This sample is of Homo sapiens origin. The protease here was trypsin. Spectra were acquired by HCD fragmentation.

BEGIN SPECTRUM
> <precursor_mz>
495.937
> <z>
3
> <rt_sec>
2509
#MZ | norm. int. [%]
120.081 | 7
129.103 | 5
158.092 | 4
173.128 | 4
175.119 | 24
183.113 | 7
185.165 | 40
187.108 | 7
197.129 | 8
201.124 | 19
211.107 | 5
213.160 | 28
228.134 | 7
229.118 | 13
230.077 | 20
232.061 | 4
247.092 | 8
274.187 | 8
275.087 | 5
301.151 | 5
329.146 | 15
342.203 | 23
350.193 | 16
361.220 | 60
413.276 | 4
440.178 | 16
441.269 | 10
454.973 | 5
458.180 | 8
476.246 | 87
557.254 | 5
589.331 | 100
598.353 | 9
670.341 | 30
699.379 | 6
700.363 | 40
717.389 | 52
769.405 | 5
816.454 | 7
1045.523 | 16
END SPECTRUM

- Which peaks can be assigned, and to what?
  - y1 +R, 175.119
- y2 +V, 274.187
- y3 +S, 361.220
- y4 +D, 476.246
- y5 +L, 589.331
- y6 +Q, 717.389
- y7 +V, 816.454
- y10 +GGD, 1045.523
- b2 +LV, 213.160
- b3 +E, 342.203
- b4 +V, 441.269
- b7 +GGD, 670.341
- b8 +V, 769.405
- y1-NH3, 158.092
- y6-H2O, 699.379
- y6-NH3, 700.363
- y6-H2O^2, 350.193
- a2, 185.165
- a4, 413.276
- internal SV, 187.108
- internal VE-CO, 201.124
- internal VE-H2O, 211.107
- internal VQ, 228.134
- internal VE, 229.118
- internal GGD, 230.077
- internal VGGD, 329.146

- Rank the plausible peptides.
  LVEVGGDVQLDSVR
Match confidence: 0.99
Alternative assignments: -

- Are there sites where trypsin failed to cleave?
  None.

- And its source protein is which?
  Galectin-7 (LGALS7, P47929), residues 121 to 134.